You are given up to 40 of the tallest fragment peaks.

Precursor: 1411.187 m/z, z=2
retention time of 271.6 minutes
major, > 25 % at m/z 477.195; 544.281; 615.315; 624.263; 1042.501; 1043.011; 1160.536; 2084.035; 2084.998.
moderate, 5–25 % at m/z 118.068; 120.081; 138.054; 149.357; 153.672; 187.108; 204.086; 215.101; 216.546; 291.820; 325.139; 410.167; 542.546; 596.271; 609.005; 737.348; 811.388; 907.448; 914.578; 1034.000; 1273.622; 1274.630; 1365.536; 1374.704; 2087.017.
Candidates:
* DVFDFIPGSDQLNVISC[Carbamidomethyl]QGLAPSQGR at M+1 [fairly confident]
Modifications: carbamidomethylation on C17
Molecular formula: C122H190N34O41S
Intensity explained: 57%
Taxon: Homo sapiens
Neutral mass: 2820.359 Da (M+1 peak)
Residues whose order the peaks leave open: D1-V2, F3-D4, P7-V14, S16-L20, P22-R26
Annotated peaks: imm. F = 120.081 | a2 = 187.108 | b2 = 215.101 | int(FDF) = 410.167 | b4 = 477.195 | y5 = 544.281 | a5 = 596.271 | y6 = 615.315 | b5 = 624.263 | b6 = 737.348 | y20-17^2 = 1034.000 | y20^2 = 1042.501 | y20^2 isotope = 1043.011 | y11 = 1160.536 | y12 = 1273.622 | y12 isotope = 1274.630

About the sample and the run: In terms of species, the sample is from Homo sapiens. Conditions of this sample: fraction: 03. Proteolysis: trypsin. How were the ions fragmented? By HCD.